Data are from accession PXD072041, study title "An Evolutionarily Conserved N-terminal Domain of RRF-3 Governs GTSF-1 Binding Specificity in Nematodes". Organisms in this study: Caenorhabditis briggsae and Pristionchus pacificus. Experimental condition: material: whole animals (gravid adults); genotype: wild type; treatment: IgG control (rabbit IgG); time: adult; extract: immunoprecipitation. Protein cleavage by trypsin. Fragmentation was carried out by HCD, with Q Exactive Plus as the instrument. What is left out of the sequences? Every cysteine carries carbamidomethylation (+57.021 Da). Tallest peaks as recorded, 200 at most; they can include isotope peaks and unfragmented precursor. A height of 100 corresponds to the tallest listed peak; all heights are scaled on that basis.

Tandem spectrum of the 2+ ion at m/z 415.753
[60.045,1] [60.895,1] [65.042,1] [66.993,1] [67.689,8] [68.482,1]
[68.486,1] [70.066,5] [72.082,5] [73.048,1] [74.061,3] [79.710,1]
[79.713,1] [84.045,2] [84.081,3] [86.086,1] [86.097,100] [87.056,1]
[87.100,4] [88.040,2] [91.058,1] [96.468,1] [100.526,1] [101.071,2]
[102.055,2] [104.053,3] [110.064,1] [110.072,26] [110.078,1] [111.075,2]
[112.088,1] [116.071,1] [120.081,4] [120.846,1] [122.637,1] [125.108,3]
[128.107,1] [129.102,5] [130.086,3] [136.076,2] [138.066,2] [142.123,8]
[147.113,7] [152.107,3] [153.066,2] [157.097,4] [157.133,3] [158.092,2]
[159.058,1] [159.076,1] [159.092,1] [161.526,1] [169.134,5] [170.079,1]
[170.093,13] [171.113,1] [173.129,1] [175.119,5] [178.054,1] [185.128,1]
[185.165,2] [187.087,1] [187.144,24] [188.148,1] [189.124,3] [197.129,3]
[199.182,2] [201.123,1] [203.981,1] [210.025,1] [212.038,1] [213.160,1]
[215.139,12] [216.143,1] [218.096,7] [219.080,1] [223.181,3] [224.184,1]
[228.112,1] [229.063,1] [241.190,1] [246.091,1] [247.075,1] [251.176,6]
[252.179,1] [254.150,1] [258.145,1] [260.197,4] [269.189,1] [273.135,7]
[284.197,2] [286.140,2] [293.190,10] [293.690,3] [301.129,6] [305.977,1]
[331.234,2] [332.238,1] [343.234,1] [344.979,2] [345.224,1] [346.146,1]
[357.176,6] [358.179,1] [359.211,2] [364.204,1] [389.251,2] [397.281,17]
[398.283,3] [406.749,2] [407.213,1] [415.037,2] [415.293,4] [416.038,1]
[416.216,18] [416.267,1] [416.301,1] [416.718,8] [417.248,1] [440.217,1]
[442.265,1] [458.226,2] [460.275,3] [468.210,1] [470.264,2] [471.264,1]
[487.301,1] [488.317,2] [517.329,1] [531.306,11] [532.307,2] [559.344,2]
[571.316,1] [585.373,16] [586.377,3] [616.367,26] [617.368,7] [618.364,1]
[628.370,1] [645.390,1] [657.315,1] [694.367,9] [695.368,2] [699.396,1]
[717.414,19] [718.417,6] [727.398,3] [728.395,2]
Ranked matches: {"LTGVEAIK": "99%"}
Modifications: none
Chemical formula: C37H67N9O12
Calculated mass: 829.4909 Da
Intensity explained: 47%
Bond coverage: 7 of 7
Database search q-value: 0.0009
Fragment ions:
imm V	72.08
imm T	74.06
imm E-H2O	84.05
imm K-NH3	84.08
imm L/I	86.10
imm L/I M+1	87.10
imm E	102.06
y1-H2O	129.10
y1-NH3	130.09
y1	147.11
internal-GV	157.10
internal-AI-CO	157.13
internal-TG	159.08
internal-AI	185.13
a2	187.14
a2 M+1	188.15
b2-H2O	197.13
b2	215.14
b2 M+1	216.14
b3-H2O	254.15
internal-TGV	258.15
y2	260.20
internal-GVE	286.14
y3	331.23
y3 M+1	332.24
internal-GVEA	357.18
internal-GVEA M+1	358.18
y7(2+)	359.21
parent-H2O(2+)	406.75
y4-H2O	442.27
y4	460.28
y5	559.34
y6	616.37
y6 M+1	617.37
y7	717.41
y7 M+1	718.42